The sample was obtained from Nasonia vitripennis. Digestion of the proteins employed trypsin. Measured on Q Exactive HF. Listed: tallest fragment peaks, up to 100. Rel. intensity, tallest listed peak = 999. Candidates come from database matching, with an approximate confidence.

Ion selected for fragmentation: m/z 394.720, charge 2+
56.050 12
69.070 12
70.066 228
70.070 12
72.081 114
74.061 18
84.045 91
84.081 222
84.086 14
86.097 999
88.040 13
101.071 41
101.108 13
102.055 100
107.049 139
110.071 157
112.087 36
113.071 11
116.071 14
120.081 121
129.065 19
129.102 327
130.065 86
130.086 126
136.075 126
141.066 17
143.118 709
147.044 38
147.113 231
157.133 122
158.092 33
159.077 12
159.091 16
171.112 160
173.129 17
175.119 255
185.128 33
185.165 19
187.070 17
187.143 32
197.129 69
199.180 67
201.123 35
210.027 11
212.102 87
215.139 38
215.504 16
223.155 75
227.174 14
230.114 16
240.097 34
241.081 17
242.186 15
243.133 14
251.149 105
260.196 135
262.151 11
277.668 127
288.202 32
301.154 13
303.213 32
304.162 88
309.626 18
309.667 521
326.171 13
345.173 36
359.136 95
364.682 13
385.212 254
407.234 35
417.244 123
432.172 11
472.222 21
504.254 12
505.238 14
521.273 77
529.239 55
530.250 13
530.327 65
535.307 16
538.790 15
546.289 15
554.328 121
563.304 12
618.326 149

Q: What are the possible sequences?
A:
#1 GLPNM(+15.99)IK | almost certain

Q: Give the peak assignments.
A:
y1 +K: 147.113
y2 +I: 260.196
y3 +M(+15.99): 407.234
y4 +N: 521.273
y5 +P: 618.326
y5^2+: 309.667
b2 +GL: 171.112
b5 +PNM(+15.99): 529.239
y1-H2O: 129.102
y1-NH3: 130.086
y2-H2O: 242.186
y5-CH4SO: 554.328
y5-CH4SO^2+: 277.668
y5-NH3^2+: 301.154
a2: 143.118
PN internal: 212.102
PNM(+15.99) internal: 359.136
LPNM(+15.99) internal: 472.222
imm P: 70.066
imm K-NH3: 84.081
imm L/I: 86.097
imm K: 101.108

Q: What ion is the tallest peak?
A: It is imm L/I at m/z 86.097: the immonium ion of leucine or isoleucine.

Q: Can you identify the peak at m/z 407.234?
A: Ion y3 is the peak at m/z 407.234: the last 3 residues (MIK), charge 1+.